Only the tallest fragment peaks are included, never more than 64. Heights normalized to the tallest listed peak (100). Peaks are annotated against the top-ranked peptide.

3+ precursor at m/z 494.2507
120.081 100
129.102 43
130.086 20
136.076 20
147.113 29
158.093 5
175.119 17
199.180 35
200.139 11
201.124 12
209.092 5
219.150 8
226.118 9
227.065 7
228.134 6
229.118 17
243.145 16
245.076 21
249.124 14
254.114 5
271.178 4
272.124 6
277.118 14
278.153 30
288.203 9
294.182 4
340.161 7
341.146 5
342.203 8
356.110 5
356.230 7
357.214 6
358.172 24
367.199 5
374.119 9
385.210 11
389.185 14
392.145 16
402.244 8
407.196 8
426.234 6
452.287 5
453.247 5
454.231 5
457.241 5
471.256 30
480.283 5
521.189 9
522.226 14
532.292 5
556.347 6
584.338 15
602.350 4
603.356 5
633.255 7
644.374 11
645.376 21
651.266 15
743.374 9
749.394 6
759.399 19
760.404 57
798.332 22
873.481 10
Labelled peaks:
- y1 +K, 147.113
- y2 +M, 278.153
- y3 +E, 407.196
- y4 +D, 522.226
- y5 +E, 651.266
- y6 +F, 798.332
- b2 +NK, 243.145
- b3 +D, 358.172
- b4 +L, 471.256
- b5 +I, 584.338
- y1-H2O, 129.102
- y1-NH3, 130.086
- y3-H2O, 389.185
- y5-H2O, 633.255
- b2-NH3, 226.118
- b3-H2O, 340.161
- b3-NH3, 341.146
- b4-H2O, 453.247
- b4-NH3, 454.231
- a5, 556.347
- internal-DL-CO, 201.124
- internal-ED-H2O, 227.065
- internal-DL, 229.118
- internal-ED, 245.076
- internal-FE-CO, 249.124
- internal-FE, 277.118
- internal-DLI, 342.203
- internal-EDE-H2O, 356.110
- internal-KDL, 357.214
- internal-EDE, 374.119
- internal-FED, 392.145
- internal-FEDE, 521.189
- imm(F), 120.081
Plausible peptides:
- NKDLIVFEDEMK: very high, 99%
Modifications: none
Intensity explained: 63%
Source protein: Oxidoreductase, NAD-binding (TDE_0408, Q73QN5)
Position in protein: 136-147
Neutral mass: 1479.730 Da

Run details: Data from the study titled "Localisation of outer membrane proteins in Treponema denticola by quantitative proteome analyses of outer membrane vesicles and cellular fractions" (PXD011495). The sample under study is from Treponema denticola ATCC 35405. Sample conditions: strain: ATCC 35405. Digestion enzyme: trypsin. The mass spectrometer was Q Exactive.